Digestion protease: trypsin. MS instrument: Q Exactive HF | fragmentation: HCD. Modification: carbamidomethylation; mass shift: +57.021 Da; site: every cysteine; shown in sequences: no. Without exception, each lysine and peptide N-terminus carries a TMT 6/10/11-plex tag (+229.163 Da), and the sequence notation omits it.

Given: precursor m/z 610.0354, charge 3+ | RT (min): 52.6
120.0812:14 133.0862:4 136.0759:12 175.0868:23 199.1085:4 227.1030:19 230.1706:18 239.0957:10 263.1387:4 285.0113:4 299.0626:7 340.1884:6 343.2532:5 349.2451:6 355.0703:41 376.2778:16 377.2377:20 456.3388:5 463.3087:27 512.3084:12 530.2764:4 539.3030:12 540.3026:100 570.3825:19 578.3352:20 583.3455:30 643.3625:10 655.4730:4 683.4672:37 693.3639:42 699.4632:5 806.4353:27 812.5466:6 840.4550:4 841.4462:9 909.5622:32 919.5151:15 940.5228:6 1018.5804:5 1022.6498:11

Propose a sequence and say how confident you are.
  ILNLPELIDDSK, probability 0.99

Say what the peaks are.
230.1706 (cleaved tag) | 340.1884 (internal LPE) | 343.2532 (b1+) | 376.2778 (y1+) | 456.3388 (b2+) | 463.3087 (y2+) | 570.3825 (b3+) | 578.3352 (y3+) | 655.4730 (a4+) | 683.4672 (b4+) | 693.3639 (y4+) | 909.5622 (b6+) | 1022.6498 (b7+)

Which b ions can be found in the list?
b1, b2, b3, b4, b6 and b7.